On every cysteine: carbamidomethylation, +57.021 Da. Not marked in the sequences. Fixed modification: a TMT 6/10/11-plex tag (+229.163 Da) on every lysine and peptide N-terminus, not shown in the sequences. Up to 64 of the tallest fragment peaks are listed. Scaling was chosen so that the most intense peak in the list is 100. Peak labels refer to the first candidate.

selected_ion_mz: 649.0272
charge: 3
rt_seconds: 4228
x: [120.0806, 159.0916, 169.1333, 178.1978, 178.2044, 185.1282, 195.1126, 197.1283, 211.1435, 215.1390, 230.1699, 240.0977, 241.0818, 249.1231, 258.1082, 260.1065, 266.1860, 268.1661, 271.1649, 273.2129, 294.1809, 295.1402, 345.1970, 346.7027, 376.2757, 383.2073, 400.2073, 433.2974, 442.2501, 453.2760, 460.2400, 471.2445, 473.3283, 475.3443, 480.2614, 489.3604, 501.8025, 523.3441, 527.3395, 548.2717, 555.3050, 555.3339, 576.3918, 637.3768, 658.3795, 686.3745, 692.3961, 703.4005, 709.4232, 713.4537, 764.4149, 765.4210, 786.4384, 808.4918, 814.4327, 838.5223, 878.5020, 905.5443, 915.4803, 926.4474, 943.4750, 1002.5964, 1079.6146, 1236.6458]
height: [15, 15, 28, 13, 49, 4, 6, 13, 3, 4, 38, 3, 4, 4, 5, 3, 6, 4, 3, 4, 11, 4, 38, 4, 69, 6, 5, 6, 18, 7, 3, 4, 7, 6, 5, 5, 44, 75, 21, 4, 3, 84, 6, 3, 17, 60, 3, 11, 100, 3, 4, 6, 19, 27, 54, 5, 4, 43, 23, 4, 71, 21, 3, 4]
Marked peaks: 376.2757 = y1 +K, 523.3441 = y2 +F, 709.4232 = y3 +W, 808.4918 = y4 +V, 905.5443 = y5 +P, 453.2760 = y5^2, 1002.5964 = y6 +P, 501.8025 = y6^2, 345.1970 = b1 +D, 442.2501 = b2 +P, 555.3339 = b3 +L, 686.3745 = b4 +M, 814.4327 = b5 +Q, 943.4750 = b6 +E, 1236.6458 = b9 +PPV, 692.3961 = y3-NH3, 346.7027 = y3-NH3^2, 926.4474 = b6-NH3, 527.3395 = a3, 658.3795 = a4, 786.4384 = a5, 915.4803 = a6, 169.1333 = internal-PV-CO, 195.1126 = internal-PP, 197.1283 = internal-PV, 211.1435 = internal-PL, 240.0977 = internal-QE-H2O, 258.1082 = internal-QE, 260.1065 = internal-MQ, 294.1809 = internal-PPV, 383.2073 = internal-PVW, 480.2614 = internal-PPVW, 120.0806 = immonium F, 159.0916 = immonium W, 230.1699 = cleaved tag
Best candidate: DPLMQEPPVWFK
Conf.: very high, 99%
Elemental formula: C87[13C]8H143N17[15N]2O22S; Calculated monoisotopic mass: 1944.0585 Da; Mass error: +0.7 ppm; Neutral mass: 1944.060 Da

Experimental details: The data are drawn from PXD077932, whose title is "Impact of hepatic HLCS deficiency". In terms of species, the sample is from Mus musculus. Conditions of this sample: run type: fraction series; material: liver; genotype: Hlcs floxed; time: 24 h fasted; tmt mix: eGFP-injected control and iCre-injected Hlcs liver knockout; fraction: 8. enzyme=trypsin. Spectra from Orbitrap Fusion Lumos, fragmentation method HCD.